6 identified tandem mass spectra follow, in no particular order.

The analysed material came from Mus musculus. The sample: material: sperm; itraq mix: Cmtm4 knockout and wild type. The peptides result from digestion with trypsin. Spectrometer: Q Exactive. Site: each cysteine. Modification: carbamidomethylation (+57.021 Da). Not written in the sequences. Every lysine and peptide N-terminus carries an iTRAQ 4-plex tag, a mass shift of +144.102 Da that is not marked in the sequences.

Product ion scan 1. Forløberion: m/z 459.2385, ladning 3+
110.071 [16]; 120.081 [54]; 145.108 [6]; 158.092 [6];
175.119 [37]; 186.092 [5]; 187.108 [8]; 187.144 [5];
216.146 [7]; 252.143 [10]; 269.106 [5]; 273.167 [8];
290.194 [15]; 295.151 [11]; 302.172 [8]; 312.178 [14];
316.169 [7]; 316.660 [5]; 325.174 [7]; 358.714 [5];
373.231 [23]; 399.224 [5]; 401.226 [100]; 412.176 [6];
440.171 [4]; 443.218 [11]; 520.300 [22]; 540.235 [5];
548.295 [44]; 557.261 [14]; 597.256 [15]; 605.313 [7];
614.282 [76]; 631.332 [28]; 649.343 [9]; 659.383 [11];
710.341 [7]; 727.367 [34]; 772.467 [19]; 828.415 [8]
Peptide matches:
* AGQFTLGNMHR, very high, 99%
Fragment ions:
Imm-H	110.071
Imm-F	120.081
cleaved tag	145.108
y1-NH3	158.092
y1	175.119
b1	216.146
int. MH	269.106
b2	273.167
y2-NH3	295.151
y2	312.178
a3	373.231
b3	401.226
int. GNMH	440.171
y3	443.218
a4	520.300
y4-NH3	540.235
b4	548.295
y4	557.261
y5-NH3	597.256
y5	614.282
b5-H2O	631.332
b5	649.343
y6-NH3	710.341
y6	727.367
y7	828.415

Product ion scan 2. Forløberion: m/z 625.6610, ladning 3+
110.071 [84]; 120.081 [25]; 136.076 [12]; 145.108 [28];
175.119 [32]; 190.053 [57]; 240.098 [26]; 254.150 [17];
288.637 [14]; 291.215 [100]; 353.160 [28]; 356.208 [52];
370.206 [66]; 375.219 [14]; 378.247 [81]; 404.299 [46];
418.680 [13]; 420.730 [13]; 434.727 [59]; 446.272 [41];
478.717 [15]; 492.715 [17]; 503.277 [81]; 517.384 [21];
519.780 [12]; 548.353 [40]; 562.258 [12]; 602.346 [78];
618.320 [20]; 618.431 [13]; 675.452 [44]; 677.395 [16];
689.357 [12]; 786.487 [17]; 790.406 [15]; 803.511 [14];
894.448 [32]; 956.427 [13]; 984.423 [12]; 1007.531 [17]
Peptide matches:
* MVQVHELGCEGISK, very high, 99%
Fragment ions:
Imm-H	110.071
cleaved tag	145.108
y1	291.215
b5^2	370.206
b2	375.219
y2	378.247
b6^2	434.727
b3	503.277
b8^2	519.780
y4	548.353
b4	602.346
y5	677.395
y7	894.448
y8	1007.531

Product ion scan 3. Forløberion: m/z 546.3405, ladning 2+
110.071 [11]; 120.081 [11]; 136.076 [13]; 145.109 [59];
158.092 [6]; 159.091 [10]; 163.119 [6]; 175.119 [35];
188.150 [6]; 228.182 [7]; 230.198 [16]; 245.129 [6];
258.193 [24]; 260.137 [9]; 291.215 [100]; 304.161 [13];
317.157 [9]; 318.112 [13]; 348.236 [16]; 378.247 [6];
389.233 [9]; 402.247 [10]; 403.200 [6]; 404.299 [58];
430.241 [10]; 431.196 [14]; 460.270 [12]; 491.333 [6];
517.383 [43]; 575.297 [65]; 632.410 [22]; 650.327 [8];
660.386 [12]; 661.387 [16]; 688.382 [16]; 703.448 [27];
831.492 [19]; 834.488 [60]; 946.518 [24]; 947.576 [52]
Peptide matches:
* IMADIIK, very high, 99%
Fragment ions:
cleaved tag	145.109
a1	230.198
b1	258.193
y1	291.215
int. MAD	318.112
b2	389.233
y2	404.299
int. MADI	431.196
b3	460.270
y3	517.383
b4	575.297
y4	632.410
a5	660.386
b5	688.382
y5	703.448
y6	834.488

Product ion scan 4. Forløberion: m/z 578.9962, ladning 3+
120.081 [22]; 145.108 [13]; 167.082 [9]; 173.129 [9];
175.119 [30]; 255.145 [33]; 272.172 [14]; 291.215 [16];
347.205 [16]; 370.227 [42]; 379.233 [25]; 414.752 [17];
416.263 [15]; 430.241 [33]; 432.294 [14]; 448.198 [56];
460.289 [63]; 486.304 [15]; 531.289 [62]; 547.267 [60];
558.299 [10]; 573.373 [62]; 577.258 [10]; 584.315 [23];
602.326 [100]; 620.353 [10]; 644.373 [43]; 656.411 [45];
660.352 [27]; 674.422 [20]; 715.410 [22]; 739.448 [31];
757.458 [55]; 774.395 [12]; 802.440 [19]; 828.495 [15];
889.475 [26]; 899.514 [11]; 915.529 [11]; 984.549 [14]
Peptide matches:
* TTILTTASSLATGTPR, very high, 99%
Fragment ions:
cleaved tag	145.108
y1	175.119
y2-NH3	255.145
y2	272.172
b2	347.205
y4	430.241
a3	432.294
b3	460.289
y5	531.289
b4	573.373
y6-H2O	584.315
y6	602.326
b5-H2O	656.411
b5	674.422
y7	715.410
b6-H2O	757.458
y8	802.440
b7-H2O	828.495
y9	889.475
b8-H2O	915.529

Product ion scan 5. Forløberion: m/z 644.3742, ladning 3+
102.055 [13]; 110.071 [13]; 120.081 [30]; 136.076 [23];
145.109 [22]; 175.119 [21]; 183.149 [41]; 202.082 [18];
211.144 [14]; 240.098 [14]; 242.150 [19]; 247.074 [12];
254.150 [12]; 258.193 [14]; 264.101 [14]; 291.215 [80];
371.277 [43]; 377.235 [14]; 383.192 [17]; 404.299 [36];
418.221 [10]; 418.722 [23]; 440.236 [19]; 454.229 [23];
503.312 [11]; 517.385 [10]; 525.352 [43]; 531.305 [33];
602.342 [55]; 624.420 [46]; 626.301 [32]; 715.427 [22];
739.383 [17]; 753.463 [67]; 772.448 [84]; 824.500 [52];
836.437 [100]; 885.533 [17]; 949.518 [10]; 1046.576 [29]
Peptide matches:
* WSLALGLPLPLGEHAGR, high, 90%
Fragment ions:
Imm-E	102.055
Imm-H	110.071
cleaved tag	145.109
y1	175.119
int. LP-CO	183.149
int. LP	211.144
int. ALG	242.150
b2	418.221
y8^2	418.722
y4	440.236
a3	503.312
b3	531.305
b4	602.342
y6	626.301
b5	715.427
y7	739.383
b6	772.448
y8	836.437
b7	885.533
y9	949.518
y10	1046.576

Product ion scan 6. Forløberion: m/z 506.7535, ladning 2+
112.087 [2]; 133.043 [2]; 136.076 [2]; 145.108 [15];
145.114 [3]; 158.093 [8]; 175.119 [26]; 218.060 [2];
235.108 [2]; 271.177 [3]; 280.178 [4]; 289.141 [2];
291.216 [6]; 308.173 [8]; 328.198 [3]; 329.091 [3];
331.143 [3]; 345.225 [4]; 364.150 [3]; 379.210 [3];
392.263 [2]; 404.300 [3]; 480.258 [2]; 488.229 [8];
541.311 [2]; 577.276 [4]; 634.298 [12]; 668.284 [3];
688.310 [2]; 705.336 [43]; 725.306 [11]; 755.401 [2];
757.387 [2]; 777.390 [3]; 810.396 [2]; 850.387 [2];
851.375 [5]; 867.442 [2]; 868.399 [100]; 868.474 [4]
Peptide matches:
* YAECGLR, very high, 99%
Fragment ions:
Imm-R-NH3	112.087
Imm-C(cam)	133.043
Imm-Y	136.076
cleaved tag	145.108
y1-NH3	158.093
y1	175.119
int. CG	218.060
y2-NH3	271.177
a1	280.178
b1	308.173
y3-NH3	328.198
int. CGL	331.143
y3	345.225
b2	379.210
a3	480.258
y4-NH3	488.229
y5	634.298
b4	668.284
y6-NH3	688.310
y6	705.336
b5	725.306